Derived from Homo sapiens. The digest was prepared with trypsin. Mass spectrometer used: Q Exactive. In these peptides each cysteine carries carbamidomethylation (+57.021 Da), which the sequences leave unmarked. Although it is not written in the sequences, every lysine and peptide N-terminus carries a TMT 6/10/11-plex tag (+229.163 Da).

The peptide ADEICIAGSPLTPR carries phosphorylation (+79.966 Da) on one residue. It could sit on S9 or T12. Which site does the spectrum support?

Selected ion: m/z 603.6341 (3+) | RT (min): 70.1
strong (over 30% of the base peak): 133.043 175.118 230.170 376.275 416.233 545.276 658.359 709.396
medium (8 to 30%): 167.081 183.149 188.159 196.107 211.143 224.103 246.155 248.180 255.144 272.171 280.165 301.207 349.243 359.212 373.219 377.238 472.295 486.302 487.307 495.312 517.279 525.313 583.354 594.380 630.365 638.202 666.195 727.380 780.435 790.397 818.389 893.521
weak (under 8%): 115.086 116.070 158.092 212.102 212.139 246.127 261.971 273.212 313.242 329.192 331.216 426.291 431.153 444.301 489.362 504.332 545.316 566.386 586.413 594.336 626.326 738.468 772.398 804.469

Ion evidence (y(3) at 373.219, y(4) at 486.302 and y(5) at 583.354) fits S9, not T12. site: S9 | peptide: ADEICIAGS(ph)PLTPR.

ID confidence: 0.99
Fragment ions: 175.12: y(1), 272.17: y(2), 373.22: y(3), 486.30: y(4), 583.35: y(5), 301.21: b(1), 416.23: b(2), 545.28: b(3), 658.36: b(4), 818.39: b(5), 158.09: y(1)-NH3, 255.14: y(2)-NH3, 709.40: y(7)-H3PO4, 780.44: y(8)-H3PO4, 893.52: y(9)-H3PO4, 273.21: a(1), 517.28: a(3), 630.37: a(4), 790.40: a(5), 183.15: int(PL-CO), 211.14: int(PL), 133.04: imm. C(cam), 230.17: cleaved tag